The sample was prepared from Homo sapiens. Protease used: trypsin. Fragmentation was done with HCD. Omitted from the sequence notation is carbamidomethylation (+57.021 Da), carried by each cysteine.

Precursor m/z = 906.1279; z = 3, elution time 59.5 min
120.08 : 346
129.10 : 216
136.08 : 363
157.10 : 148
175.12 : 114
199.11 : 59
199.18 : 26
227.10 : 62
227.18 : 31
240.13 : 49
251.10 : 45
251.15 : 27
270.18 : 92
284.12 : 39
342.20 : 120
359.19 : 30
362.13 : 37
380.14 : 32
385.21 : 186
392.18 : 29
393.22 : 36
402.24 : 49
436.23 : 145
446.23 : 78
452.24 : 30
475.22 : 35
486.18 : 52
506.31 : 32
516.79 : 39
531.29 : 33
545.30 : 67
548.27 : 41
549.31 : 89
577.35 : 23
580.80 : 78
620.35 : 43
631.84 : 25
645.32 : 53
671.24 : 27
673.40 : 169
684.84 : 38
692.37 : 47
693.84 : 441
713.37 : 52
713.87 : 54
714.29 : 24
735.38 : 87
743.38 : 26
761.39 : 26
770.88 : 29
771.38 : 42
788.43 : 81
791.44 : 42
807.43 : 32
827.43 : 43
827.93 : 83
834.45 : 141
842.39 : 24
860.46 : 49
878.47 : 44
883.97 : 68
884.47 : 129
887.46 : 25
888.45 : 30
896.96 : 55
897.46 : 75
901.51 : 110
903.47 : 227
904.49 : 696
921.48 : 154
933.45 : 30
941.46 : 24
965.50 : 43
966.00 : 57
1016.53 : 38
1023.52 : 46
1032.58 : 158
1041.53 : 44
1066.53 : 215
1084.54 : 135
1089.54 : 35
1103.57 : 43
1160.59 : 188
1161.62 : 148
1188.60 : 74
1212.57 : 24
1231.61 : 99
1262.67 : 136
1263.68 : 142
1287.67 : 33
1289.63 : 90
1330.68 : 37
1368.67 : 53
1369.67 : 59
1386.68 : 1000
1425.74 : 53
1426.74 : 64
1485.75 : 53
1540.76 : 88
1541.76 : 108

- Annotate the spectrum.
  Imm-F: 120.08
int. GV-CO: 129.10
Imm-Y: 136.08
int. GV: 157.10
y1: 175.12
int. PE-CO: 199.11
int. PE: 227.10
int. SY: 251.10
int. HI: 251.15
int. PEG: 284.12
b4: 436.23
y4: 446.23
b9-H2O(2+): 452.24
int. PEGSD: 486.18
y5: 545.30
b5: 549.31
y11(2+): 580.80
b6: 620.35
y12(2+): 645.32
y6: 673.40
y13-H2O(2+): 684.84
y13(2+): 693.84
b7: 735.38
y14(2+): 743.38
y7: 788.43
b8: 834.45
y8: 901.51
b9-H2O: 903.47
b9: 921.48
y17-NH3(2+): 933.45
y9: 1016.53
b10-H2O: 1066.53
b10: 1084.54
y10: 1103.57
y11: 1160.59
b11: 1231.61
y12: 1289.63
b12: 1330.68
y13-H2O: 1368.67
y13-NH3: 1369.67
y13: 1386.68
y14: 1485.75

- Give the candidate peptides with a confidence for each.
  (+43.01)-VGVHIADVSYFVPEGSDLDKVAAER - confident, 99%

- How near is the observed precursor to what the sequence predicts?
  m/z (calc) = 906.1241; error = +4.2 ppm.